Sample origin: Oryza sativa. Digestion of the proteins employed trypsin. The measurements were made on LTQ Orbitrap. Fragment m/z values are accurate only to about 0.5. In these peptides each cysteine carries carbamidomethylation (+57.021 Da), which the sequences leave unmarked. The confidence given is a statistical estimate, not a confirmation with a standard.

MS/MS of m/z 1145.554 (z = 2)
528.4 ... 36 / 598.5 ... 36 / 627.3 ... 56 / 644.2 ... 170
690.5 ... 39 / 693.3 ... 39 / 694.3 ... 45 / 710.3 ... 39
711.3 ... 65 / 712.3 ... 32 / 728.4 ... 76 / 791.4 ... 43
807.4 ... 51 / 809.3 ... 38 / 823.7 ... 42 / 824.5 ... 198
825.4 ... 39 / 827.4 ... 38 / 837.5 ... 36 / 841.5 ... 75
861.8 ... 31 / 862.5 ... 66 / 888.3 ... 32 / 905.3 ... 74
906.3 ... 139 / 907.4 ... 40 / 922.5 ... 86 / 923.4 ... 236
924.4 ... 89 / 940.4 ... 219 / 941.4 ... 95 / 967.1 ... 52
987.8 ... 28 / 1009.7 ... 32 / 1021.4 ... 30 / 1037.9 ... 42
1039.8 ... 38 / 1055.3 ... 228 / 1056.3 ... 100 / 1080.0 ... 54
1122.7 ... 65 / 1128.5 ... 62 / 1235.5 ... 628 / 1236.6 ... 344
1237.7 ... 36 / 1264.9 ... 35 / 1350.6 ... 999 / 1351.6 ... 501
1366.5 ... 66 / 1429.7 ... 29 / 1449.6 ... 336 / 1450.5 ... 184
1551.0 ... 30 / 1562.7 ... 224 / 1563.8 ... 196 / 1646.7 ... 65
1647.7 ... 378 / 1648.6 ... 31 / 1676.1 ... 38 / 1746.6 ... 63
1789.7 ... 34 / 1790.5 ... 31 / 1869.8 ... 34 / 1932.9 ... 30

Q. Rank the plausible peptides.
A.
1. NSDLANLLVDPEFAQEIMDR (99%)

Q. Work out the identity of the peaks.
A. 710.3 (b7-18), 711.3 (b7-17), 712.3 (b7-17 13C), 728.4 (b7), 791.4 (y6), 824.5 (b8-17), 825.4 (b8-17 13C), 841.5 (b8), 862.5 (y7), 922.5 (b9-18), 923.4 (b9-17), 924.4 (b9-17 13C), 940.4 (b9), 941.4 (b9 13C), 1009.7 (y8), 1055.3 (b10), 1056.3 (b10 13C), 1235.5 (y10), 1236.6 (y10 13C), 1350.6 (y11), 1351.6 (y11 13C), 1449.6 (y12), 1450.5 (y12 13C), 1562.7 (y13), 1563.8 (y13 13C), 1869.8 (b17)

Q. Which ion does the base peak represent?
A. m/z 1350.6 is assigned as y11, that is, the last 11 residues (DPEFAQEIMDR), charge 1+.